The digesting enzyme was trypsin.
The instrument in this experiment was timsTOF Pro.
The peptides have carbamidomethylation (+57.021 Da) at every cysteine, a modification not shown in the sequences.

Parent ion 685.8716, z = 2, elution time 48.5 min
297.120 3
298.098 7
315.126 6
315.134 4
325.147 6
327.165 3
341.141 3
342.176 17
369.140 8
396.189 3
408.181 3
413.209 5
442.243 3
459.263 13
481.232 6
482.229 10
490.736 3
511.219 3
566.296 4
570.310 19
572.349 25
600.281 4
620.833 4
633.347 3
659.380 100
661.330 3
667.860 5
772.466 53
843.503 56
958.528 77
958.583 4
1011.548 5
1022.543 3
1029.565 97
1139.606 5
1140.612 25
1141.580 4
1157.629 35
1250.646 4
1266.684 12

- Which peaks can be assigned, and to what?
  y4 (459.263); y5 +I (572.349); y6 +S (659.380); y7 +L (772.466); y8 +A (843.503); y9 +D (958.528); y10 +A (1029.565); y11 +Q (1157.629); b3 +NVQ (342.176); b4 +A (413.209); y4-NH3 (442.243); y10-H2O (1011.548); y11-H2O (1139.606); y11-H2O 2+ (570.310); b3-NH3 (325.147); b4-NH3 (396.189)

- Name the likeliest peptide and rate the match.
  {"NVQADALSINAVR": "99%"}

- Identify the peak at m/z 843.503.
  It is y8 at m/z 843.503: the last 8 residues (ALSINAVR), charge 1+.

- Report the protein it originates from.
  Tyrosine-protein kinase receptor Tie-1 (LOC113050506, A0A6P6KAN9, Carassius auratus), residues 637 to 649; it is shared, with other genes numbering 13.

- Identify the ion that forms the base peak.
  m/z 659.380: y6, the last 6 residues (SINAVR), charge 1+.